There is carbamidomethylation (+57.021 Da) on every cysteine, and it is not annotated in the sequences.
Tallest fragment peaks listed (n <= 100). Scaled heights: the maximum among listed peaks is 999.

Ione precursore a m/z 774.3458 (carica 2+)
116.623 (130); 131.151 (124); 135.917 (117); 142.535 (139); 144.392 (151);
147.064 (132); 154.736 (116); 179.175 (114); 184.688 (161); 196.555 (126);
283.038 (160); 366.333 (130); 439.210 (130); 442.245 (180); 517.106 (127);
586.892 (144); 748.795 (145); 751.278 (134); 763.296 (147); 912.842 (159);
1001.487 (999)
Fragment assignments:
1001.487  y(8)
Candidate peptides:
- SDNETPMPMLQER (60%)
- other (40%)
Neutral mass: 1546.677 Da

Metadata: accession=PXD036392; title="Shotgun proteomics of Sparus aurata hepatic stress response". The sample material stems from Sparus aurata. Sample details: material: liver; trial: overcrowding; time: 54 days. The enzyme used for digestion was trypsin. Measured on Q Exactive.